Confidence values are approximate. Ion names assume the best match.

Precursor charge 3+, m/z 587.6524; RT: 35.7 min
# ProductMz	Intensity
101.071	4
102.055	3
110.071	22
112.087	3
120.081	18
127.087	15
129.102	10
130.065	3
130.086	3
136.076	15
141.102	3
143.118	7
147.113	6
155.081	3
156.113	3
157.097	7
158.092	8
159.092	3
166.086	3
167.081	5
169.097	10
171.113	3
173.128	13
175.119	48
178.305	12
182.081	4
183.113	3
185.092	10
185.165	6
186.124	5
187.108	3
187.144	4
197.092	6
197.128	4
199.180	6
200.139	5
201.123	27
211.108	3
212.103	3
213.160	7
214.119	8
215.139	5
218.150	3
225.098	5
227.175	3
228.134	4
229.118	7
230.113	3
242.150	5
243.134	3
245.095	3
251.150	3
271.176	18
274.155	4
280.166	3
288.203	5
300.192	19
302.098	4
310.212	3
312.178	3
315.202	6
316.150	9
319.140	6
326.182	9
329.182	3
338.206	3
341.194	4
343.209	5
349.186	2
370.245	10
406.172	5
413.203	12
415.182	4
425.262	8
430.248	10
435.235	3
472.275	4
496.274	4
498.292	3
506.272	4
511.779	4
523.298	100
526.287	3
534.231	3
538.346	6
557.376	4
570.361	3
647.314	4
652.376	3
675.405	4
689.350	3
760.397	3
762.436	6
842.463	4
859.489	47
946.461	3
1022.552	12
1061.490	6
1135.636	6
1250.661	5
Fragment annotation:
mz,ion
175.119,y1
312.178,y2
425.262,y3
538.346,y4
675.405,y5
338.206,y5++
762.436,y6
859.489,y7
430.248,y7++
1022.552,y8
511.779,y8++
1135.636,y9
1250.661,y10
214.119,b2
158.092,y1-NH3
842.463,y7-NH3
197.092,b2-NH3
186.124,a2
316.150,internal SLD
413.203,internal PSLD
435.235,internal PSHI
526.287,internal PSLDL
689.350,internal PSLDLY
110.071,imm(H)
112.087,imm(R-NH3)
136.076,imm(Y)
Candidate: VNPSLDLYPSHILHR
Match confidence: 99%
Alternatives: n/a
Modified residues: none; Formula: C80H125N23O22; Theoretical neutral mass: 1759.9370 Da; Error: -0.9 ppm; Intensity explained: 34%; Cleavages seen: 11 of 14; Protein match: Bifunctional glutamate/proline--tRNA ligase (O3P69_007683, A0AAW0UY44); Species: Scylla paramamosain; Observed mass: 1759.935 Da

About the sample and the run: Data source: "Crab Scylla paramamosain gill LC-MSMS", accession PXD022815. The sample analysed here came from Scylla paramamosain. Label-free proteomics of mud crab gills to study responses to low (5 ppt) and high (33 ppt) salinity compared with 25 ppt control, after 6 hours and 10 days of exposure. Three individuals per group were sampled. Digested with trypsin. The instrument in this experiment was Orbitrap Fusion Lumos; ions were fragmented by HCD.